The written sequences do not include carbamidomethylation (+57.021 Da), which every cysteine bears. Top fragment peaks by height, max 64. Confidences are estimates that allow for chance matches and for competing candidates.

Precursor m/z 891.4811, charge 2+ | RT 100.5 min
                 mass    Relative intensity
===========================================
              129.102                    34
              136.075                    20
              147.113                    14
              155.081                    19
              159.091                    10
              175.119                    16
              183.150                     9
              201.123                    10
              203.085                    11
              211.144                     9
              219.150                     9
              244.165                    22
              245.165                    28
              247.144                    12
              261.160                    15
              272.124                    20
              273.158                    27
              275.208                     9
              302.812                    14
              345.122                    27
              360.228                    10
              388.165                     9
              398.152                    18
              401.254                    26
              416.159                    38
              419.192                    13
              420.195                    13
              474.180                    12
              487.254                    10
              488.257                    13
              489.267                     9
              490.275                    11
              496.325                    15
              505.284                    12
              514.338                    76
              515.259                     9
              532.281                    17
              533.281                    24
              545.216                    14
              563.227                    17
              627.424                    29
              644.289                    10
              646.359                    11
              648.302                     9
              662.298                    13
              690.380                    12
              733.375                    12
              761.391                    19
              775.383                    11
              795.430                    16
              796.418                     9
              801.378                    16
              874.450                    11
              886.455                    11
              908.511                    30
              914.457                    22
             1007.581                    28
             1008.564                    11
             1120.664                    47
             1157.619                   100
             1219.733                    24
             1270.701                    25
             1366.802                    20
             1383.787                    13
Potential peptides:
1. (+26.02)-GM(+15.99)GGAFVLVLYDEIKK, 80%
Precursor neutral mass: 1780.948 Da
Ion assignments: y1 147.11, y2 275.21, y6 795.43, y7 908.51, y8 1007.58, y9 1120.66, y10 1219.73, y11 1366.80, b4 345.12, b5 416.16, b6 563.23, b7 662.30, b8 775.38, b9 874.45, y1-H2O 129.10, b5-H2O 398.15, b6-H2O 545.22, b7-H2O 644.29, a2 203.09, a5 388.17, int FVL 360.23, imm(Y) 136.08

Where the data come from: Sample source (organism): Mus musculus. Sample conditions: strain: C57BL/6; material: jejunum enterocytes. The protease used was trypsin. Ions fragmented via HCD.